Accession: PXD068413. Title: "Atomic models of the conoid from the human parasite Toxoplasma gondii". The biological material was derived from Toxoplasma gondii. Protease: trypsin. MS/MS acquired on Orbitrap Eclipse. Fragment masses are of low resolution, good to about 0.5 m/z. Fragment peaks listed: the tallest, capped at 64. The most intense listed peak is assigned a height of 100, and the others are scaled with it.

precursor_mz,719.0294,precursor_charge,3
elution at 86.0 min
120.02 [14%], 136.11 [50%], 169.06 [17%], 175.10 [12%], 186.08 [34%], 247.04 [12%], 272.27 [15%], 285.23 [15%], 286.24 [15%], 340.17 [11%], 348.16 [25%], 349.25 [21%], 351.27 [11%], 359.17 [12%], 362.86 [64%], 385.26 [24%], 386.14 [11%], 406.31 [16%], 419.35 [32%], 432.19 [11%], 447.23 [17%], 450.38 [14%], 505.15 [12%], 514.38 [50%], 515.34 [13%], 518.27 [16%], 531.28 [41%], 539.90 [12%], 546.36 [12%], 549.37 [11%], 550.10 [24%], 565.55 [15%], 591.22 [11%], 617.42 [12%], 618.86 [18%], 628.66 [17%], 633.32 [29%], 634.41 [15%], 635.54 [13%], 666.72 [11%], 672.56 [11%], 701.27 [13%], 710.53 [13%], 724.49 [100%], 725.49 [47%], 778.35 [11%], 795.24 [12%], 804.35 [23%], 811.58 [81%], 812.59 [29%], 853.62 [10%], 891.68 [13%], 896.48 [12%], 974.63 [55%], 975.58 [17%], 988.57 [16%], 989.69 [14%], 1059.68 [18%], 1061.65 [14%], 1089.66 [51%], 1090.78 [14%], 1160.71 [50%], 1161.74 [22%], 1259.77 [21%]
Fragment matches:
272.27,y2 +PR
385.26,y3 +I
514.38,y4 +E
724.49,y6 +PI
362.86,y6^2+
811.58,y7 +S
406.31,y7^2+
974.63,y8 +Y
1089.66,y9 +D
1160.71,y10 +A
1259.77,y11 +V
804.35,y14^2+ +PSY
853.62,y15^2+ +V
186.08,b2 +GQ
450.38,b4 +YT
549.37,b5 +V
896.48,b8 +PSY
432.19,b4-H2O
531.28,b5-H2O
175.10,y1 or b3^2+
136.11,imm(Y)
515.34,y4 isotope
725.49,y6 isotope
812.59,y7 isotope
975.58,y8 isotope
1090.78,y9 isotope
1161.74,y10 isotope
Call: GQYTVPSYVADYSPIEIPR
Estimated probability: 0.99
Competing matches: none
Modified residues: none
Molecular formula: C99H147N23O31
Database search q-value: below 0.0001
Protein: Uncharacterized protein (TGME49_297810, A0A125YGW7)
Residues: 195-213
Taxon: Toxoplasma gondii
Measured neutral mass: 2154.066 Da
Residues the ladder does not order: G1-Q2, Y3-T4, P6-Y8, P14-I15, P18-R19